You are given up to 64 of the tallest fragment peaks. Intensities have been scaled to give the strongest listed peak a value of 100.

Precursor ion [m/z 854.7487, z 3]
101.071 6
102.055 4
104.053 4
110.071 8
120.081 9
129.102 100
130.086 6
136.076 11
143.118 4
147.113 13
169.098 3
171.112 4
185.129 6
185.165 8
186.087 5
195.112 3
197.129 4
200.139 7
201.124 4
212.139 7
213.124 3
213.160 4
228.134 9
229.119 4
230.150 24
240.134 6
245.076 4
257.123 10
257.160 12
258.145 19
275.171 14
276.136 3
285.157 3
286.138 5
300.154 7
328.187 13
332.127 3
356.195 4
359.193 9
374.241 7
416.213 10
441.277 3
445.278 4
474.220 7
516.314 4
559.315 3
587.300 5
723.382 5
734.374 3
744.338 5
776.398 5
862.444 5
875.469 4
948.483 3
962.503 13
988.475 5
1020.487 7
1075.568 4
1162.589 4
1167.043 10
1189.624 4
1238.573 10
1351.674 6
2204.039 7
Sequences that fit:
1. TKEDIFQQMDHNLSVMEAAVQK - 99%
Theoretical neutral mass: 2561.2254 Da | Bonds covered: 16 of 21 | Protein match: Probable L-serine dehydratase, alpha chain (sdaAA, O34607) | Species: Bacillus subtilis | Measured neutral mass: 2561.224 Da
Annotation:
* 101.071 = immonium Q
* 102.055 = immonium E
* 104.053 = immonium M
* 110.071 = immonium H
* 120.081 = immonium F
* 129.102 = y1-H2O
* 130.086 = y1-NH3
* 143.118 = int AV-CO
* 147.113 = y1
* 171.112 = int AV
* 200.139 = int NL-CO
* 201.124 = int LS
* 212.139 = b2-H2O
* 213.124 = b2-NH3
* 228.134 = int NL
* 229.119 = int DI
* 230.150 = b2
* 245.076 = int ED
* 257.123 = int QQ
* 257.160 = y2-H2O
* 258.145 = y2-NH3
* 275.171 = y2
* 276.136 = int FQ
* 332.127 = int MEA
* 359.193 = b3
* 374.241 = y3
* 445.278 = y4
* 474.220 = b4
* 516.314 = y5
* 587.300 = b5
* 734.374 = b6
* 744.338 = b12²⁺
* 776.398 = y7
* 862.444 = b7
* 875.469 = y8
* 962.503 = y9
* 988.475 = y17²⁺
* 1075.568 = y10
* 1167.043 = y20²⁺
* 1189.624 = y11
* 2204.039 = y19

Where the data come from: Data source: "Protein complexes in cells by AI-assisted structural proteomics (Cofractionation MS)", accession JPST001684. The sample derives from Bacillus subtilis subsp. subtilis str. 168. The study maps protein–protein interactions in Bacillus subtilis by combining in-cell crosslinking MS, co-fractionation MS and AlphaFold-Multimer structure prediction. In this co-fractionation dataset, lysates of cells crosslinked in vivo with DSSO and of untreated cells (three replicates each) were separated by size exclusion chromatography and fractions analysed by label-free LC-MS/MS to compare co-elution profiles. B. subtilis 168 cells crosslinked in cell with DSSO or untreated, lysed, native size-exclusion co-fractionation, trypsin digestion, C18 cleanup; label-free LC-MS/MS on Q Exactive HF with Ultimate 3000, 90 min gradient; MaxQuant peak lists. The sample: strain: 168. enzyme=trypsin.